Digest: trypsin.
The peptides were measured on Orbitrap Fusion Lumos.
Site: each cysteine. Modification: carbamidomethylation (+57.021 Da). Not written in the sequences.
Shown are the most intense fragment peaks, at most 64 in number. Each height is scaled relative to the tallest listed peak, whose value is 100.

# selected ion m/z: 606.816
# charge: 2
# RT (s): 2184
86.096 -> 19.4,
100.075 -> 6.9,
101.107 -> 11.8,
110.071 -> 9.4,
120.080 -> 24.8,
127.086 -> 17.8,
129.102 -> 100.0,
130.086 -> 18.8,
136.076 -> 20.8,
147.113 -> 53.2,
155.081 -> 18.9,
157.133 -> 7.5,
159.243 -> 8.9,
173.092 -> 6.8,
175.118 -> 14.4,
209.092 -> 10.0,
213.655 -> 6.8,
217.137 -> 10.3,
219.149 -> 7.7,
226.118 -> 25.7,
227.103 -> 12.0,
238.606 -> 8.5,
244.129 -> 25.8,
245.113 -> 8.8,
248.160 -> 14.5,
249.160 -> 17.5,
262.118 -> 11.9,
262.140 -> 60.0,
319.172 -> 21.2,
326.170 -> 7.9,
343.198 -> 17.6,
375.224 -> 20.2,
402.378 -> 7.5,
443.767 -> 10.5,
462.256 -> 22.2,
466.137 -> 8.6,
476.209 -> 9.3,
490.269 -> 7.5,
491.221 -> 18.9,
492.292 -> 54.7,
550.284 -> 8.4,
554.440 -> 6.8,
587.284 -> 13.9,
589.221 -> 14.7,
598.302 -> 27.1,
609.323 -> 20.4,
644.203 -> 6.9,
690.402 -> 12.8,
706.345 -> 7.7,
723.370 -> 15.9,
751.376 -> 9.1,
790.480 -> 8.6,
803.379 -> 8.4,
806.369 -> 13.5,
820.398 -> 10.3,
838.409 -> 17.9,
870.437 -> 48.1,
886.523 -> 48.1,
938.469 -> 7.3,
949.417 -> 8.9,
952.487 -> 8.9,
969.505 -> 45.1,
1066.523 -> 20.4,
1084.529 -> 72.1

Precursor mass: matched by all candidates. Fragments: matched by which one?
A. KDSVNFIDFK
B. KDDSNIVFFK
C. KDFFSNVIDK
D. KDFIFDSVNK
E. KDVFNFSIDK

The answer is KDVFNFSIDK, option E.

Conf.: very strong
Matched peaks: 86.096 (L/I immonium); 101.107 (a1); 120.080 (F immonium); 129.102 (y1-H2O); 130.086 (y1-NH3); 147.113 (y1); 226.118 (b2-H2O); 227.103 (b2-NH3); 244.129 (b2); 245.113 (y2-NH3); 262.118 (int. FN); 262.140 (y2); 326.170 (b3-NH3); 343.198 (b3); 375.224 (y3); 462.256 (y4); 490.269 (b4); 587.284 (b5-NH3); 598.302 (precursor-NH3 2+); 609.323 (y5); 706.345 (y6-NH3); 723.370 (y6); 751.376 (b6); 820.398 (b7-H2O); 838.409 (b7); 870.437 (y7); 969.505 (y8); 1066.523 (b9); 1084.529 (y9)